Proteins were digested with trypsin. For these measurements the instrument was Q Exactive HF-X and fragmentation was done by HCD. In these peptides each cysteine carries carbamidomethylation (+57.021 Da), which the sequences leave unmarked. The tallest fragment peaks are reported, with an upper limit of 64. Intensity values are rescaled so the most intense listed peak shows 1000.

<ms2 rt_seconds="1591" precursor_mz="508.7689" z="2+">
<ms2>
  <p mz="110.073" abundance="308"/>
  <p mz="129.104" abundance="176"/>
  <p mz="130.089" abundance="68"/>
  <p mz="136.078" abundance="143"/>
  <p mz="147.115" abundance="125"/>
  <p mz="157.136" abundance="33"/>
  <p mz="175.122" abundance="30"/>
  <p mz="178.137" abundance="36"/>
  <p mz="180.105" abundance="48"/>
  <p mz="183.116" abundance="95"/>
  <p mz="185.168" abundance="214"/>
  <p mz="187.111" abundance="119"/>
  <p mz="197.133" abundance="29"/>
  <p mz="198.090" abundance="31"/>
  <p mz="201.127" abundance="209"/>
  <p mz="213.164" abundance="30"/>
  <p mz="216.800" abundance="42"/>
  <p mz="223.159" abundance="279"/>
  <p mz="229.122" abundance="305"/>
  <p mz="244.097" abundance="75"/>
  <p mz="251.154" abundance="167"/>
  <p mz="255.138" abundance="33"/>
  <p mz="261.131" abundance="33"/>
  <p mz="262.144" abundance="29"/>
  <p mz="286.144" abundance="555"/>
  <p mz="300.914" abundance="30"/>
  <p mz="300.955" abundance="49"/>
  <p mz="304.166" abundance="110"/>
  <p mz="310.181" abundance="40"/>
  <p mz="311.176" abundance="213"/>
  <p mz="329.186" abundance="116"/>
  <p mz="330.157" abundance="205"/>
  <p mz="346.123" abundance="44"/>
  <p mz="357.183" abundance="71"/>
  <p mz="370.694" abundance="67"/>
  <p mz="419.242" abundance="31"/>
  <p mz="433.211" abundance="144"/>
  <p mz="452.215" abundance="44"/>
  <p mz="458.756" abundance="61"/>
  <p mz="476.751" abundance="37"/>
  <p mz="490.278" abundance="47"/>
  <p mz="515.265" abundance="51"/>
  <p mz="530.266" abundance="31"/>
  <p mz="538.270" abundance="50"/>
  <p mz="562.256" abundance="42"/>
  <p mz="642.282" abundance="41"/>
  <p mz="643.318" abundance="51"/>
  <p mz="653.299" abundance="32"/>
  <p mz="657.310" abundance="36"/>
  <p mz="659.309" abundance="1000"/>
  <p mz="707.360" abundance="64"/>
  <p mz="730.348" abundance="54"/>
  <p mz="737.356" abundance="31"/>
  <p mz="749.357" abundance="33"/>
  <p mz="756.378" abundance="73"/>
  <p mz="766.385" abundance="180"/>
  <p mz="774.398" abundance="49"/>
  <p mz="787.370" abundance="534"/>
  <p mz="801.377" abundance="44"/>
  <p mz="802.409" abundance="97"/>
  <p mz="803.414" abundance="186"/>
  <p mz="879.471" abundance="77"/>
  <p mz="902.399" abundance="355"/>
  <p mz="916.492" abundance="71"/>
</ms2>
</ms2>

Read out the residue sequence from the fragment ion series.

The precursor's neutral mass is 1015.523 Da, given m/z 508.7689 and charge 2+.

y ladder, starting at 19.018 for water plus a proton, read from the C-terminus:
y1 147.115: +128.097 = K
y2 310.181: +163.066 = Y
y4 538.270: +228.089 = perhaps M + P, or N + N (order unknown)
y5 653.299: +115.029 = D
y6 766.385: +113.086 = L/I
y7 879.471: +113.086 = L/I
Taking the last y ion from MH+ leaves 137.06 = H

Start at 1.007 (a proton) and follow the b series from the N-terminus:
b2 251.154: +250.147 = perhaps H + L/I (order unknown)
b ion 707.360: +456.206 = residues left unassigned
(MH+ - H2O) less the final b ion: 291.16 = perhaps K + Y (order unknown)

These steps get as far as HLLD<228.089>YK, leaving the gaps open. I and L are not distinguished.

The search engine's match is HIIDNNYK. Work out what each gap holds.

NN accounts for the 228.089 gap (calc. 228.086).
Its calculated mass is 1015.509 Da, and the precursor gives 1015.523.

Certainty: 99%
Interpreted peaks: 110.073 = imm. H | 223.159 = a2 | 766.385 = y6 | 129.104 = y1-H2O | 251.154 = b2 | 136.078 = imm. Y | 147.115 = y1 | 879.471 = y7 | 130.089 = y1-NH3 | 707.360 = b6 | 538.270 = y4 | 310.181 = y2 | 749.357 = y6-NH3 | 653.299 = y5